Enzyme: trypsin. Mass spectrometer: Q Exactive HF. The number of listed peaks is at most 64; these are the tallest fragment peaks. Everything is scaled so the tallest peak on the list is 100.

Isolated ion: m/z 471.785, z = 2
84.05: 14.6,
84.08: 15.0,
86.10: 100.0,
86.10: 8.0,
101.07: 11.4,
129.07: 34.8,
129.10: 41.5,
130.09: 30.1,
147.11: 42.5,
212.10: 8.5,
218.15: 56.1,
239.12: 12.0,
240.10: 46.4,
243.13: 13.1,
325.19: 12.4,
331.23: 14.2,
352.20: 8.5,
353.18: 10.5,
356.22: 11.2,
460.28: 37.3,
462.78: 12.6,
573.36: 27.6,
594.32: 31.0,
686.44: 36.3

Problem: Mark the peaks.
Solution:
147.11	y1 +K
218.15	y2 +A
331.23	y3 +I
460.28	y4 +E
573.36	y5 +I
686.44	y6 +L
129.10	y1-H2O
130.09	y1-NH3
239.12	b2-H2O
240.10	b2-NH3
352.20	b3-H2O
353.18	b3-NH3
594.32	b5-H2O
101.07	a1
462.78	precursor-H2O^2
243.13	int(IE)
356.22	int(LIE)
84.05	E-H2O immonium
84.08	K-NH3 immonium
86.10	L/I immonium

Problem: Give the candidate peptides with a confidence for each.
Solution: QQLIEIAK [firm]